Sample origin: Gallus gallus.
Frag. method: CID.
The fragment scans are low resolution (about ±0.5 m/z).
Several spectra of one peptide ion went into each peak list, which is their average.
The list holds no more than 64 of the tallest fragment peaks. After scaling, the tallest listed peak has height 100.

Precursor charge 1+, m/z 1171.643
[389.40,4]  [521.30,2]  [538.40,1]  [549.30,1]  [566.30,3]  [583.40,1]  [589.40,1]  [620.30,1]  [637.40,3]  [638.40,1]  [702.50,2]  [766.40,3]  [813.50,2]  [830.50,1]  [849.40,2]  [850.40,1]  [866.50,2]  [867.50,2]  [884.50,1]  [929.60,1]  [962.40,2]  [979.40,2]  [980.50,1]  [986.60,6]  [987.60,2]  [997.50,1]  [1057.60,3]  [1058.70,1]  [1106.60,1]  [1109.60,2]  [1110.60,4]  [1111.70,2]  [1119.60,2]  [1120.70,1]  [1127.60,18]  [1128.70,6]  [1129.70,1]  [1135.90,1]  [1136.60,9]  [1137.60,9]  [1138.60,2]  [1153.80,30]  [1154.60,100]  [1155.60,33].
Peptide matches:
1. NAGVQLAETLR (prob. 0.99)
Calculated mass: 1170.6357 Da; Bond coverage: 3 of 10; Stretches of unproven order: G3-Q5, L6-R11
Fragment ions:
[389.40,4](none)  [521.30,2](none)  [538.40,1](none)  [549.30,1](none)  [566.30,3](none)  [583.40,1](none)  [589.40,1](none)  [620.30,1](none)  [637.40,3](none)  [638.40,1](none)  [702.50,2](y6)  [766.40,3](none)  [813.50,2](none)  [830.50,1](none)  [849.40,2](none)  [850.40,1](none)  [866.50,2](none)  [867.50,2](none)  [884.50,1](none)  [929.60,1](none)  [962.40,2](none)  [979.40,2](none)  [980.50,1](none)  [986.60,6](y9)  [987.60,2](y9 13C)  [997.50,1](none)  [1057.60,3](y10)  [1058.70,1](y10 13C)  [1106.60,1](none)  [1109.60,2](none)  [1110.60,4](none)  [1111.70,2](none)  [1119.60,2](none)  [1120.70,1](none)  [1127.60,18](none)  [1128.70,6](none)  [1129.70,1](none)  [1135.90,1](none)  [1136.60,9](none)  [1137.60,9](none)  [1138.60,2](none)  [1153.80,30](p-H2O)  [1154.60,100](p-NH3)  [1155.60,33](none).